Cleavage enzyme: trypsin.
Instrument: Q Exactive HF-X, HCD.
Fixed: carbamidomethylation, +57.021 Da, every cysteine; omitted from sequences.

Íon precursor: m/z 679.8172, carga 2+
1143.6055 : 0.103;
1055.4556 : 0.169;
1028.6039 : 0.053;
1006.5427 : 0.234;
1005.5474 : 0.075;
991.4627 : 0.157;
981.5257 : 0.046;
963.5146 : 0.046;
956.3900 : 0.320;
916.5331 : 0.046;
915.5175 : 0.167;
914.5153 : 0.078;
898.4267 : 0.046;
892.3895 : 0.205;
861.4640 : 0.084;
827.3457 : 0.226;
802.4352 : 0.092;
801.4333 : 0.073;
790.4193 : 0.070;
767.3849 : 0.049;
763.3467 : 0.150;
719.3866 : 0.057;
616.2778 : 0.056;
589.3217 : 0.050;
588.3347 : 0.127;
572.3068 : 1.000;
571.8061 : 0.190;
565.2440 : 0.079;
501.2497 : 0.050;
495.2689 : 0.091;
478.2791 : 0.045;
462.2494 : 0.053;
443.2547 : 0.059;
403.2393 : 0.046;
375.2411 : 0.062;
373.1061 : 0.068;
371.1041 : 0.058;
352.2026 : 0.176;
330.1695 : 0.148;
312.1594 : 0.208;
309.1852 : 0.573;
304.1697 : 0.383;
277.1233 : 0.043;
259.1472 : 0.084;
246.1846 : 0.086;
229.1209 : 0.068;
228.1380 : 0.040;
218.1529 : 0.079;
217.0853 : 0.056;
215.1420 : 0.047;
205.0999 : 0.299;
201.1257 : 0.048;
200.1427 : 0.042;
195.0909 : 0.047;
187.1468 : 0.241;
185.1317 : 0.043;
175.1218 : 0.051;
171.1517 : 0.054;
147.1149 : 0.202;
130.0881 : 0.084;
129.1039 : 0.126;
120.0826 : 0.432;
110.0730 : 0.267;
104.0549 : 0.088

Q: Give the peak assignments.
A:
| m/z | ion |
|---|---|
| 175.1218 | y1 +R |
| 565.2440 | y4 +ENM[Oxidation] |
| 827.3457 | y6 +FD |
| 956.3900 | y7 +E |
| 1055.4556 | y8 +V |
| 205.0999 | b2 +FG |
| 304.1697 | b3 +V |
| 403.2393 | b4 +V |
| 501.2497 | y4-CH4SO |
| 616.2778 | y5-CH4SO |
| 763.3467 | y6-CH4SO |
| 892.3895 | y7-CH4SO |
| 991.4627 | y8-CH4SO |
| 375.2411 | a4 |
| 104.0549 | M immonium |
| 120.0826 | F immonium |

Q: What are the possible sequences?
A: FGVVEFDENM[Oxidation]R (99%)

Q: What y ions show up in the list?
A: y1, y4, y6, y7 and y8.